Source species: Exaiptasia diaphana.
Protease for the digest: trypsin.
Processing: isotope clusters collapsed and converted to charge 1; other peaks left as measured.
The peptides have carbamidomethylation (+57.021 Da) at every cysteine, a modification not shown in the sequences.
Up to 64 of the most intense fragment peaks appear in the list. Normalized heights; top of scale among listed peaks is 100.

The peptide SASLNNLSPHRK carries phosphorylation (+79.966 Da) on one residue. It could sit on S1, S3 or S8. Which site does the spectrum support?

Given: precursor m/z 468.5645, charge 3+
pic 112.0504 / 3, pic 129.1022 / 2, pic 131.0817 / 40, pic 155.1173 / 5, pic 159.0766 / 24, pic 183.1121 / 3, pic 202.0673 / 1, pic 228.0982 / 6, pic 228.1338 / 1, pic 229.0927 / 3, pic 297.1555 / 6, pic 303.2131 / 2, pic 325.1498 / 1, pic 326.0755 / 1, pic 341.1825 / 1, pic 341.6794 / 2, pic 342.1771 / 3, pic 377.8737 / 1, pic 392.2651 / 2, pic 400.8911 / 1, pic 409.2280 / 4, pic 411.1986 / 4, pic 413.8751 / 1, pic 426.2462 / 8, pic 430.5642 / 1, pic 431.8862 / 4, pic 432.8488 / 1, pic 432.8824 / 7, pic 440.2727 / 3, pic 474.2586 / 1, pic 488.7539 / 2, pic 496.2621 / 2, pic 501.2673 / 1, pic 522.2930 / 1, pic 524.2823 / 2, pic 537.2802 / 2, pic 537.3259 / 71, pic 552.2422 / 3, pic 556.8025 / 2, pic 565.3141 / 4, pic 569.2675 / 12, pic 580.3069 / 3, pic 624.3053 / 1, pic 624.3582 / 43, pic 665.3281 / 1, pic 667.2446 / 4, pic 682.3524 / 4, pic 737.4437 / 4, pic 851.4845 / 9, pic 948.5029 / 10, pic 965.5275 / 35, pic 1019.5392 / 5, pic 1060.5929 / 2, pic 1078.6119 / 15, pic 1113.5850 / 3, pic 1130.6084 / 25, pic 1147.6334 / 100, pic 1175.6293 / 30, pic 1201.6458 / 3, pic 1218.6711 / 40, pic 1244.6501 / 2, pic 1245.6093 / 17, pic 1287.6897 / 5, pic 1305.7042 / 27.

The modified residue is S3: SAS[Phospho]LNNLSPHRK. Agreement with b2 at 159.0766 and y10 at 1245.6093 is found for S3 but not for S1. Checked against y5 at 624.3582, y8 at 965.5275 and y9 at 1078.6119: S3 fits, no fit for S8.

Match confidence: 0.95
Assignments: [(129.1022, "y1-18"), (131.0817, "a2"), (159.0766, "b2"), (228.0982, "b3-98"), (228.1338, "internal LN"), (229.0927, "internal NN"), (303.2131, "y2"), (326.0755, "b3"), (341.1825, "b4-98"), (342.1771, "internal LNN"), (426.2462, "y7^2"), (440.2727, "y3"), (474.2586, "y8-18^2"), (537.3259, "y4"), (569.2675, "b6-98"), (580.3069, "b11-98^2"), (624.3582, "y5"), (667.2446, "b6"), (682.3524, "b7-98"), (737.4437, "y6"), (851.4845, "y7"), (948.5029, "y8-17"), (965.5275, "y8"), (1060.5929, "y9-18"), (1078.6119, "y9"), (1147.6334, "y10-98"), (1218.6711, "y11-98"), (1245.6093, "y10")]